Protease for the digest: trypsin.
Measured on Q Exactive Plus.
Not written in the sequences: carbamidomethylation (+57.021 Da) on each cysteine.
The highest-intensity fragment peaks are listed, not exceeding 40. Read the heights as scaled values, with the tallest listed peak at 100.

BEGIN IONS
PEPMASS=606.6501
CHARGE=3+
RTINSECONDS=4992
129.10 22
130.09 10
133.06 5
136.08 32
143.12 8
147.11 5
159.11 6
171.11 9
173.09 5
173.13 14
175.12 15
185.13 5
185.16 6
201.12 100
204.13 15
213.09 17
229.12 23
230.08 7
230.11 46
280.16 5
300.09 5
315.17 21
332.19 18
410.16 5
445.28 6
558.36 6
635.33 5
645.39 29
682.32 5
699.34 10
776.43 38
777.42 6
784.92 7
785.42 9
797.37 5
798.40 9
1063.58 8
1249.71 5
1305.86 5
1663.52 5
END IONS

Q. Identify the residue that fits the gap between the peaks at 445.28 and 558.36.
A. The gap is 113.08, which matches leucine or isoleucine (L/I), residue mass 113.08.

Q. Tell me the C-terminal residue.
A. Lysine, i.e. K.

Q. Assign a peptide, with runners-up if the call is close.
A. DINDPTVSTVMSLIQGK
ID confidence: very high
Runners-up: n/a

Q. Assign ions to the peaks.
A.
a2: 201.12
y7: 776.43
y6: 645.39
b2: 229.12
y1-18: 129.10
a3: 315.17
y3: 332.19
int(DP): 213.09
y2: 204.13
y1-17: 130.09
y10: 1063.58
int(ND): 230.08
y4: 445.28
y5: 558.36
y1: 147.11

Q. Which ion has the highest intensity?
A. At m/z 201.12: a2, corresponding to the first 2 residues (DI), charge 1+, minus CO.